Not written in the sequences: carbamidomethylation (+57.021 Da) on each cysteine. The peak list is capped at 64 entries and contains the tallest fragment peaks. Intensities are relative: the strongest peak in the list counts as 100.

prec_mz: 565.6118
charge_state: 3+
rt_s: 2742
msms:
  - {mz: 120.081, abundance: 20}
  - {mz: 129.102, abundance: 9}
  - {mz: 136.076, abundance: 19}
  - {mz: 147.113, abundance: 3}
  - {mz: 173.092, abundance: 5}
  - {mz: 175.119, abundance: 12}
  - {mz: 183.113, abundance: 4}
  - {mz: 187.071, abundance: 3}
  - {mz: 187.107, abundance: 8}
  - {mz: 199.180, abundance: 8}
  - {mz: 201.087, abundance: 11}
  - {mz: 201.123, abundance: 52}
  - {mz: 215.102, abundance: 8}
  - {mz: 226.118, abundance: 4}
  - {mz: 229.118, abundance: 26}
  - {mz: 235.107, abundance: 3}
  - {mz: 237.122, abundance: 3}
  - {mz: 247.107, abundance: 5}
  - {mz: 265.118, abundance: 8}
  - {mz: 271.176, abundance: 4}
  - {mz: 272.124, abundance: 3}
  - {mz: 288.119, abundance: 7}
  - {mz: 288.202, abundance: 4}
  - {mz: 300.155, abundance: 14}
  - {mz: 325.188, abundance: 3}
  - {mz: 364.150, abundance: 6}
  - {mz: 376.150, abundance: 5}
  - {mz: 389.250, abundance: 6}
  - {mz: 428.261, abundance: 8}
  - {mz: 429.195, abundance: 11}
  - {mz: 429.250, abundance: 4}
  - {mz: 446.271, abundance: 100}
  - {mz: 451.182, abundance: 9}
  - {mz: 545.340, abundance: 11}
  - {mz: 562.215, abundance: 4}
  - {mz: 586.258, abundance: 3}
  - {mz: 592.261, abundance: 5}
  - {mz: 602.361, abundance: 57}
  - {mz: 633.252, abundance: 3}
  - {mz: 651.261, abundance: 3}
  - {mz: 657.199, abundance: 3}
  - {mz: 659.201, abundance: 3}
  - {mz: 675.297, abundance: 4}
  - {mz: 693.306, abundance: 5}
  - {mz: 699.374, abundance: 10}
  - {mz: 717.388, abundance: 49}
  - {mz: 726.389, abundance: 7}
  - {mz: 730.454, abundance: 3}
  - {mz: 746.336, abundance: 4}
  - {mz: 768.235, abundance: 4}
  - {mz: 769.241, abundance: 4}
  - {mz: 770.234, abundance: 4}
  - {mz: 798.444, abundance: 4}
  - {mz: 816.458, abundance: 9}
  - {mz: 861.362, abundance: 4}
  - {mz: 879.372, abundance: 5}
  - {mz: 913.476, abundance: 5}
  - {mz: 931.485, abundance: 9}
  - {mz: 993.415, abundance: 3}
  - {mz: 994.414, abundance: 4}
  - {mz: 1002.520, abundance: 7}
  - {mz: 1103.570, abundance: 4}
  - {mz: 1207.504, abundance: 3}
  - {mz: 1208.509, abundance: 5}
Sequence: DLAEYTADVDGVGTLR (99%)
Monoisotopic mass: 1693.8159 Da
Error: -1.4 ppm
Intensity explained: 82%
Bond coverage: 14 of 15
Protein: GDP-mannose 4,6 dehydratase (GMDS, O60547)
Protein positions: 119-134
Observed mass: 1693.814 Da
Labelled peaks:
mz,ion
446.271,y4
602.361,y6
201.123,a2
717.388,y7
229.118,b2
136.076,immonium Y
300.155,b3
175.119,y1
201.087,int. AE
545.340,y5
429.195,b4
699.374,y7-H2O
931.485,y9
816.458,y8
451.182,int. YTAD
187.107,int. DV-CO
428.261,y4-H2O
215.102,int. DV
265.118,int. YT
288.119,int. TAD
1002.520,y10
389.250,y3
364.150,int. AEY
913.476,y9-H2O
592.261,b5
693.306,b6
173.092,int. TA
247.107,int. YT-H2O
879.372,b8
675.297,b6-H2O
1103.570,y11
271.176,y2-NH3
798.444,y8-H2O
288.202,y2
429.250,y4-NH3
746.336,b7-H2O
861.362,b8-H2O
237.122,int. YT-CO
187.071,int. AD
272.124,int. VDG

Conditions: The sample is from Homo sapiens. The spectra were recorded with HCD fragmentation.